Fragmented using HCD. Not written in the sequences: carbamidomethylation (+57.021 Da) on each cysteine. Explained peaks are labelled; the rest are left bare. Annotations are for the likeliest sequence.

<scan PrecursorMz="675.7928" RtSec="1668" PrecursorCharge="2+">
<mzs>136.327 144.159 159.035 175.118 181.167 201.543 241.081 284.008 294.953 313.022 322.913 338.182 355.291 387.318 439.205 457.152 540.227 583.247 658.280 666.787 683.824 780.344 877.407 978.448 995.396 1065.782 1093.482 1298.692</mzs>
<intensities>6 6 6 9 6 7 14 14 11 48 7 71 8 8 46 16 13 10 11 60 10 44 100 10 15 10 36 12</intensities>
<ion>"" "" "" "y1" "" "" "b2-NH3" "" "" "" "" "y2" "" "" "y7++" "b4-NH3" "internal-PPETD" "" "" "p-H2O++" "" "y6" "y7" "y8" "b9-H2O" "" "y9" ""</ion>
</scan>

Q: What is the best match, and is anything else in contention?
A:
- QEDTPPETDYR, very strong, 99%

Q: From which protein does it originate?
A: Ubiquitin carboxyl-terminal hydrolase 25 (USP25, Q9UHP3), residues 793 to 803.